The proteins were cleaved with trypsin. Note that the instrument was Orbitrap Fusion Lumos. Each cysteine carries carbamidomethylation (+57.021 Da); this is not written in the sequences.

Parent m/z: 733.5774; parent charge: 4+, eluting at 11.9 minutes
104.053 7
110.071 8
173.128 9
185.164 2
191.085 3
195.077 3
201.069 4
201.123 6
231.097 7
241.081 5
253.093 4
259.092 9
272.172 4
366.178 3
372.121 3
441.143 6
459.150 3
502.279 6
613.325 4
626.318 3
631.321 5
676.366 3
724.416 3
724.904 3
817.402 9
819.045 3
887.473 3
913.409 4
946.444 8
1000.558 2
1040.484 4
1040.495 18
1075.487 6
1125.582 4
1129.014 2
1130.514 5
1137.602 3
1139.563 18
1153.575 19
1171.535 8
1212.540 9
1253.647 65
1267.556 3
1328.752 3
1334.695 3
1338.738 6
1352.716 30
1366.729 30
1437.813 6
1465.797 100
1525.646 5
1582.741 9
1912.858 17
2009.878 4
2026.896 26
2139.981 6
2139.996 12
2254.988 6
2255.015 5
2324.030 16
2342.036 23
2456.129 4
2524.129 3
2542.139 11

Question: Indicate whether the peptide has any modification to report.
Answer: No reportable modification.

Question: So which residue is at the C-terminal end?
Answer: R, that is, arginine.

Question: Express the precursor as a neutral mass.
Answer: Subtract 1.00728 from the m/z and multiply the result by 4: 2930.280 Da.

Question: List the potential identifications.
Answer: EEMSLSDLNSQDRVDHEEWEMVPR
ID confidence: 99%

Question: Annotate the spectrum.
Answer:
104.053 imm(M)
110.071 imm(H)
231.097 a(2)
241.081 b(2)-H2O
259.092 b(2)
272.172 y(2)
372.121 b(3)-H2O
459.150 b(4)-H2O
502.279 y(4)
631.321 y(5)
817.402 y(6)
819.045 y(20)+++
913.409 y(14)++
946.444 y(7)
1075.487 y(8)
1171.535 y(19)++
1212.540 y(9)
1582.741 y(12)
1912.858 y(15)
2009.878 y(16)-NH3
2026.896 y(16)
2139.981 y(17)
2255.015 y(18)
2324.030 y(19)-H2O
2342.036 y(19)
2524.129 y(21)-H2O
2542.139 y(21)

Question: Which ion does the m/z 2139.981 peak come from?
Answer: At m/z 2139.981: y(17), corresponding to the last 17 residues (LNSQDRVDHEEWEMVPR), charge 1+.

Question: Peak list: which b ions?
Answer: b2.